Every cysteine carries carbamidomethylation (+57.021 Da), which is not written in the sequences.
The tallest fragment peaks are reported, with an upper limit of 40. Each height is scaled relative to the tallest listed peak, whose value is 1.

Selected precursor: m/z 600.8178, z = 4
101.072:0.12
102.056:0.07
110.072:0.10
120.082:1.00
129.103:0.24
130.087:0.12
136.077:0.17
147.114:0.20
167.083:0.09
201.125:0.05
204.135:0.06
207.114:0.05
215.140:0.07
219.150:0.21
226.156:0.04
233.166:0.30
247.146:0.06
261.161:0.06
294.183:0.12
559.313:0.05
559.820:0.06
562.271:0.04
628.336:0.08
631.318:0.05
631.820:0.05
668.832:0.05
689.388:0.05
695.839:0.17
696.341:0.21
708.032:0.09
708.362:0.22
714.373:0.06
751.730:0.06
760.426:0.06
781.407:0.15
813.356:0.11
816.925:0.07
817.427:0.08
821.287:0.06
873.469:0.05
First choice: FLQEHLAPKAQEIDRSNEFK 90%
Modified residues: none | Molecular formula: C107H166N30O33 | Calculated monoisotopic mass: 2399.2234 Da | Precursor mass error: +7.8 ppm | Residues the ladder does not order: Q3-E4, P8-K9, A10-E18
Assignments:
101.072:0.12 = Q immonium
102.056:0.07 = E immonium
110.072:0.10 = H immonium
120.082:1.00 = F immonium
129.103:0.24 = y1-H2O
130.087:0.12 = y1-NH3
136.077:0.17 = unassigned
147.114:0.20 = y1
167.083:0.09 = unassigned
201.125:0.05 = unassigned
204.135:0.06 = unassigned
207.114:0.05 = unassigned
215.140:0.07 = unassigned
219.150:0.21 = unassigned
226.156:0.04 = internal PK
233.166:0.30 = a2
247.146:0.06 = unassigned
261.161:0.06 = b2
294.183:0.12 = y2
559.313:0.05 = b10-H2O^2+
559.820:0.06 = b10-H2O^2+ M+1
562.271:0.04 = unassigned
628.336:0.08 = y16^3+
631.318:0.05 = unassigned
631.820:0.05 = unassigned
668.832:0.05 = y11^2+
689.388:0.05 = unassigned
695.839:0.17 = unassigned
696.341:0.21 = unassigned
708.032:0.09 = unassigned
708.362:0.22 = unassigned
714.373:0.06 = unassigned
751.730:0.06 = y19^3+
760.426:0.06 = unassigned
781.407:0.15 = y13^2+
813.356:0.11 = unassigned
816.925:0.07 = y14^2+
817.427:0.08 = y14^2+ M+1
821.287:0.06 = unassigned
873.469:0.05 = y15^2+

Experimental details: The sample derives from Homo sapiens. The sample was digested using trypsin. Frag. method: HCD.